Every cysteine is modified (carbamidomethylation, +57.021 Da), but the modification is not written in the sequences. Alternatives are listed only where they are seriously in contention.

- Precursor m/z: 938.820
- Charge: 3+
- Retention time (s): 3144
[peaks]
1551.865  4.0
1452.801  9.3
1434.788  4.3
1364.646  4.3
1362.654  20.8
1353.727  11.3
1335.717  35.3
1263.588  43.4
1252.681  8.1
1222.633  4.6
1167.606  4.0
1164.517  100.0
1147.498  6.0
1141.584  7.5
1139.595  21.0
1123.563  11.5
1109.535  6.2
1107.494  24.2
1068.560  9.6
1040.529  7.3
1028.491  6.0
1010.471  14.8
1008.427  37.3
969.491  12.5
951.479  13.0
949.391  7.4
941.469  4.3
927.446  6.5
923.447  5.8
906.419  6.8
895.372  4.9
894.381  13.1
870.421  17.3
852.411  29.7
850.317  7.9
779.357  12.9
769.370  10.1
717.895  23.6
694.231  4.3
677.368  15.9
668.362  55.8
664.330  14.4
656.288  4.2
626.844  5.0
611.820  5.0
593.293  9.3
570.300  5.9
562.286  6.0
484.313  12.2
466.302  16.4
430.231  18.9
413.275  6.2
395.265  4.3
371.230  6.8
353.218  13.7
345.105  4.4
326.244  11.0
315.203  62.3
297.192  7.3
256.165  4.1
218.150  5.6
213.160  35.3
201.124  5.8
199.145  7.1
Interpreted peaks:
  199.145 internal VV
  201.124 y2-17
  213.160 b2
  218.150 y2
  256.165 internal VVG
  297.192 y3-18
  315.203 y3
  326.244 b3
  345.105 internal NDD
  395.265 b4-18
  413.275 b4
  430.231 y4
  466.302 b5-18
  484.313 b5
  570.300 b11^2+
  593.293 y5
  626.844 b12^2+
  656.288 internal PAKDED
  664.330 y6
  668.362 b13-18^2+
  677.368 b13^2+
  717.895 b14-18^2+
  779.357 y7
  894.381 y8
  1008.427 y9
  1107.494 y10
  1139.595 b11
  1147.498 y11-17
  1164.517 y11
  1252.681 b12
  1263.588 y12
  1335.717 b13-18
  1353.727 b13
  1362.654 y13
  1434.788 b14-18
  1452.801 b14
  1551.865 b15
Candidates:
1. VIISAPAKDEDLTVVVGVNDDAYDPAK (confidence 0.99)
Mods: none | Molecular formula: C124H200N30O44 | Monoisotopic mass: 2813.4335 Da | Intensity explained: 74% | Cleavages seen: 19 of 26 | Taxon: Frankia alni | Residues whose order the peaks leave open: V1-I2, P6-D11, A26-K27

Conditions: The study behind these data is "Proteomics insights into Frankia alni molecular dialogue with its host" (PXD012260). Origin (species): Frankia alni ACN14a. Sample conditions: strain: ACN14a. Protein cleavage by trypsin. Spectra from Q Exactive.